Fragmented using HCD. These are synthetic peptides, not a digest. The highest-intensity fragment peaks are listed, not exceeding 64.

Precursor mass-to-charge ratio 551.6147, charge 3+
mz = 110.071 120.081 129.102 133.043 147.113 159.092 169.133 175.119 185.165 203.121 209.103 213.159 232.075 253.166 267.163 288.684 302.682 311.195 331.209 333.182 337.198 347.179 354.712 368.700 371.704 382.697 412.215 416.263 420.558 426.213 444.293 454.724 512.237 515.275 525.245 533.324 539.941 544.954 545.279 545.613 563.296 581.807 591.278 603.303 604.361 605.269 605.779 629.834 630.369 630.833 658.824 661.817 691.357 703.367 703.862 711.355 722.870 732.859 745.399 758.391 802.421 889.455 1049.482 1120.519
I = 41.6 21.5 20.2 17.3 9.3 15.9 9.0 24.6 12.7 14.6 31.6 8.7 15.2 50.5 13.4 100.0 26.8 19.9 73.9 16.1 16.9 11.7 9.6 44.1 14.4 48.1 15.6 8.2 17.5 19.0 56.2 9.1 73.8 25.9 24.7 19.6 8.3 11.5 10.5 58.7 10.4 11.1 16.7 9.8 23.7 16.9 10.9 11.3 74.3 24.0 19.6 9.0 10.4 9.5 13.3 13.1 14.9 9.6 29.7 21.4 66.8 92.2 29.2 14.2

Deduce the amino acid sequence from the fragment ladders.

Precursor at m/z 551.6147 and 3+, hence neutral mass 1651.822 Da.

For the y series, read from the C-terminus and start from water plus a proton (19.018):
y1 175.119: +156.101 = R
y 331.209: +156.090 = a mass that would fit R, or G + V
y 444.293: +113.084 = L/I
y 630.369: +186.076 = W
y 745.399: +115.030 = D
y 802.421: +57.022 = G
y 889.455: +87.034 = S
y 1049.482: +160.027 = C(+57.02)
y 1120.519: +71.037 = A
MH+ exceeds the last y ion by 532.31, corresponding to a gap of unknown composition

b-ion series, N-terminus onward, starting at 1.007 (a proton):
b2 209.103: +208.096 = a mass that would fit A + H
b3 337.198: +128.095 = K
b5 533.324: +196.126 = a mass that would fit P + V
b6 604.361: +71.037 = A

Together the steps give [gap 208.096]K[gap 196.126]AC(cam)SGDWL[gap 156.090]R, with each open stretch written as its mass. L is written for L/I.

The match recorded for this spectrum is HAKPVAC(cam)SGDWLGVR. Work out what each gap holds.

208.096 = HA (calculated 208.096)
196.126 = PV (calculated 196.121)
156.090 = GV (calculated 156.090)
Calculated mass 1651.825 Da; observed 1651.822 Da.

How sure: firm
Marked peaks: 110.071 (H immonium), 133.043 (C(cam) immonium), 159.092 (W immonium), 175.119 (y1), 209.103 (b2), 232.075 (int. AC(cam)), 267.163 (b5++), 302.682 (b6++), 331.209 (y3), 337.198 (b3), 382.697 (b7++), 426.213 (b8++), 444.293 (y4), 454.724 (b9++), 512.237 (b10++), 525.245 (y9++), 533.324 (b5), 545.613 (precursor-H2O+++), 604.361 (b6), 630.369 (y5), 658.824 (y12++), 661.817 (b12++), 722.870 (y13++), 745.399 (y6), 758.391 (y14++), 802.421 (y7), 889.455 (y8), 1049.482 (y9), 1120.519 (y10)